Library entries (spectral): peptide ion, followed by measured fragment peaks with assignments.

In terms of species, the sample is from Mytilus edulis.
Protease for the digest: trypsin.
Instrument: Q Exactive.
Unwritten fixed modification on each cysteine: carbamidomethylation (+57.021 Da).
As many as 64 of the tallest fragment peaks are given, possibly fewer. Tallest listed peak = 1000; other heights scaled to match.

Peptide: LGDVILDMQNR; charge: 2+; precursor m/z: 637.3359
101.071 = 107 (immonium Q),
102.055 = 89,
110.071 = 273,
120.080 = 1000,
129.102 = 346,
130.086 = 104,
136.075 = 345,
147.112 = 200,
158.092 = 50 (y1-NH3),
159.076 = 51,
159.091 = 88,
165.101 = 213,
171.112 = 84 (b2),
171.148 = 132,
173.127 = 91,
175.118 = 276 (y1),
185.164 = 76,
187.107 = 90,
187.143 = 203,
197.127 = 107,
199.179 = 124,
201.122 = 111,
207.112 = 406,
213.086 = 47,
215.138 = 158,
217.080 = 50,
218.149 = 43,
227.174 = 46,
235.106 = 43,
244.092 = 44,
254.148 = 91,
272.123 = 48 (int. GDV),
286.138 = 409 (b3),
343.159 = 53,
357.212 = 163 (a4),
371.717 = 129,
385.206 = 132 (b4),
391.232 = 87,
478.261 = 98,
516.237 = 172,
548.259 = 228 (y4),
588.805 = 91,
617.284 = 146,
653.332 = 50,
663.286 = 222 (y5),
690.785 = 86,
730.365 = 197,
739.350 = 131,
748.380 = 93,
776.370 = 454 (y6),
777.361 = 187,
788.886 = 43,
845.396 = 185,
889.452 = 332 (y7),
890.467 = 181,
946.440 = 315,
974.499 = 85,
988.520 = 47 (y8),
997.484 = 109,
1038.486 = 53,
1059.522 = 113,
1160.563 = 116 (y10),
1161.548 = 44,
1243.482 = 54
Probability: 90%